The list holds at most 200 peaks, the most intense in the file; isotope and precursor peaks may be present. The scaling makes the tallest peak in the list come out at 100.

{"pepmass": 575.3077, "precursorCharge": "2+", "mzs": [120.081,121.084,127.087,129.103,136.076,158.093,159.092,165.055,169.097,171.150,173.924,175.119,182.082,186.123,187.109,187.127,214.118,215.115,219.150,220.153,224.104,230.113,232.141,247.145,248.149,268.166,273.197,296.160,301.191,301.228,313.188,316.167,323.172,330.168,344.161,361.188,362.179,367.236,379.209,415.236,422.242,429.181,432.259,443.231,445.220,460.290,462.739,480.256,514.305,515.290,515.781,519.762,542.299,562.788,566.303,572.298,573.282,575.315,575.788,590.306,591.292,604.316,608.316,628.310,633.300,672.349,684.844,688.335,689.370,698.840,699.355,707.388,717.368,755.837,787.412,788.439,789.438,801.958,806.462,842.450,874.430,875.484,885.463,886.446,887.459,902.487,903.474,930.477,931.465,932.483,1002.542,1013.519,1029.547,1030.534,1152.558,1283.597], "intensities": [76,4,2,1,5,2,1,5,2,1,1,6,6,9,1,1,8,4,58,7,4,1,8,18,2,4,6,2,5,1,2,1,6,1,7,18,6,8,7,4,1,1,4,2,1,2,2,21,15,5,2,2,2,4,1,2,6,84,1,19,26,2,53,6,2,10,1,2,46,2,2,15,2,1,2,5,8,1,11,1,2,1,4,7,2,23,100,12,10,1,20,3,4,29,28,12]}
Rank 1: FVN[Ammonia-loss]VVQTFGR (65%) / another sequence or form (35%)
Interpreted peaks: [(903.47, "y8"), (120.08, "imm F"), (219.15, "a2"), (608.32, "y5"), (689.37, "y6-H2O"), (591.29, "y5-NH3"), (480.26, "y4"), (1002.54, "y9"), (590.31, "y5-H2O"), (247.15, "b2"), (707.39, "y6"), (514.31, "a5"), (806.46, "y7"), (789.44, "y7-NH3"), (232.14, "y2"), (379.21, "y3"), (886.45, "y8-NH3"), (344.16, "b3"), (220.15, "a2 isotope"), (362.18, "y3-NH3"), (175.12, "y1"), (788.44, "y7-H2O"), (885.46, "y8-H2O"), (415.24, "a4"), (121.08, "imm F isotope"), (215.12, "y2-NH3"), (296.16, "internal-VN[Ammonia-loss]V"), (158.09, "y1-NH3"), (542.30, "b5"), (443.23, "b4"), (248.15, "b2 isotope"), (566.30, "p-H2O^2"), (316.17, "a3"), (230.11, "internal-QT")]

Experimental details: The study's record names Spodoptera frugiperda and Trichoplusia ni. Sample details: strain: High Five; material: cells; extract: tryptic peptides, high pH reversed-phase prefractionated; method: MaxQuant Andromeda peak list, HCD FTMS. Peptides were generated by digestion with trypsin. The peak lists were processed by MaxQuant, which moves fragments of known charge to their 1+ m/z.